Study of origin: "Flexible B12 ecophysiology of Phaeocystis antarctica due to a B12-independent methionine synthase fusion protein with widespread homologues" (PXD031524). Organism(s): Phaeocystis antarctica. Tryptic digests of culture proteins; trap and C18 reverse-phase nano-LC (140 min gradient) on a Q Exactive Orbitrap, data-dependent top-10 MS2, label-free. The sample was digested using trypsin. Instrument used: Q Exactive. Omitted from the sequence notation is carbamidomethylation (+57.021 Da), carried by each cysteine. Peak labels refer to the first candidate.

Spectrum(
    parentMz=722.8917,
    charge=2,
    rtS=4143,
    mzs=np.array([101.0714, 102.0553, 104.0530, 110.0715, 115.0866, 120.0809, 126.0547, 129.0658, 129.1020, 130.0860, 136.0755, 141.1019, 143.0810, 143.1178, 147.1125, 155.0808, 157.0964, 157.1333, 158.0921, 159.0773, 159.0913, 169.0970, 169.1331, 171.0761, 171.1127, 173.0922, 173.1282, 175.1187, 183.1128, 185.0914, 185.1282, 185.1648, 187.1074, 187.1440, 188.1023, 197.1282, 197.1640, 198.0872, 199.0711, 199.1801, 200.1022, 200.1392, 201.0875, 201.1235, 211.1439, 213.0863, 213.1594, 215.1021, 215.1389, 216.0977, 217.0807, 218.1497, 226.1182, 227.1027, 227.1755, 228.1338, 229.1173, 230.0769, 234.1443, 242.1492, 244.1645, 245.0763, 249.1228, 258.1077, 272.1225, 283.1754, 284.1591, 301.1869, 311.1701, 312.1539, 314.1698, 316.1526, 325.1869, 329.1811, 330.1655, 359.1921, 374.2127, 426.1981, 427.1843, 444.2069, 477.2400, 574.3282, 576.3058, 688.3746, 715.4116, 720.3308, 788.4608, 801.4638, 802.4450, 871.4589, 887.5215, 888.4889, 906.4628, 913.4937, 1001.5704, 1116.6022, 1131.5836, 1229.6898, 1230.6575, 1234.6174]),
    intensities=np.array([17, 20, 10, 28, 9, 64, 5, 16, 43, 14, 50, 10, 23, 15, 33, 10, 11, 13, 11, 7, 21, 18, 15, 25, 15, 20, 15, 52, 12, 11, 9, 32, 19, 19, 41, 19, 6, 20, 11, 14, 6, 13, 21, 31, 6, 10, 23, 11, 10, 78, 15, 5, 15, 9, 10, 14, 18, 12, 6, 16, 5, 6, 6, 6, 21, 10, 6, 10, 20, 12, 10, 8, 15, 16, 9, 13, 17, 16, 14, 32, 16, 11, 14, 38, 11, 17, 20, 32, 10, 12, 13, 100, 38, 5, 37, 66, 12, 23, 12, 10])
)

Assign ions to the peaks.
y1 175.1187, y3 374.2127, y5 574.3282, y6 688.3746, y7 801.4638, y8 888.4889, y9 1001.5704, y10 1116.6022, y11 1229.6898, b2 216.0977, b3 329.1811, b4 444.2069, b8 871.4589, y1-NH3 158.0921, b2-H2O 198.0872, b2-NH3 199.0711, b3-H2O 311.1701, b3-NH3 312.1539, b4-H2O 426.1981, b4-NH3 427.1843, a2 188.1023, a3 301.1869, int(DIS) 316.1526, int(TLD) 330.1655, imm Q 101.0714

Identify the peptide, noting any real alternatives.
NTLDISINSLAQR
Confidence: almost certain

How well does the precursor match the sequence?
+0.5 ppm, based on a calculated m/z of 722.8914.

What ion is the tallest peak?
The peak at m/z 888.4889 is assigned to y8, which represents the last 8 residues (SINSLAQR), charge 1+.

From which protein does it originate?
Enoyl reductase (ER) domain-containing protein (PANT1444_LOCUS11994, A0A7S0EQV0), residues 193 to 205; number of other genes with the same peptide: 1.

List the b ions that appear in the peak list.
b2, b3, b4 and b8.